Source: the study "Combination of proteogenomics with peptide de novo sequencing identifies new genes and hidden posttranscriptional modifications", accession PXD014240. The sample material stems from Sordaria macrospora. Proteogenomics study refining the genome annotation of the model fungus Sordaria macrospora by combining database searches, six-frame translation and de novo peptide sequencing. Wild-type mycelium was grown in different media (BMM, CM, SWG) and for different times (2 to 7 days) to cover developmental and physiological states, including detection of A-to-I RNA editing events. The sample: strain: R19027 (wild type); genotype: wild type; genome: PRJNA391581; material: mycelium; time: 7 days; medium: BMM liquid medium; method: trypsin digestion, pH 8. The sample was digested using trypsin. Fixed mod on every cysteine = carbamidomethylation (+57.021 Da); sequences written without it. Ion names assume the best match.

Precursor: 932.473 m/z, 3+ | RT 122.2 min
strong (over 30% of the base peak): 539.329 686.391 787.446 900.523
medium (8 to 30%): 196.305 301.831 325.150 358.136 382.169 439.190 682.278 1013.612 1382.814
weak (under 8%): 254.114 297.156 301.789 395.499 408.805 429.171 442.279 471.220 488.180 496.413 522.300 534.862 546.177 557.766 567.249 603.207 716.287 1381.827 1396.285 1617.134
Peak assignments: b3-NH3 at 254.114, b4-NH3 at 325.150, internal GGQD at 358.136, b5-NH3 at 382.169, b6-NH3 at 439.190, y4 at 442.279, y5-NH3 at 522.300, y5 at 539.329, b7-NH3 at 567.249, b8-NH3 at 682.278, y6 at 686.391, y7 at 787.446, y8 at 900.523, y9 at 1013.612, y13 at 1381.827
Match: QAAAGGQDLGPADM(ox)DPASILLTFPPGLR
Confidence: fairly confident
Other contenders: none in contention
Modified residues: oxidation on M14
Theoretical neutral mass: 2794.3960 Da
Share of listed intensity explained: 76%
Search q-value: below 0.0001
Organism: Sordaria macrospora
Residues the ladder does not order: Q1-D15, P16-I19, P25-R28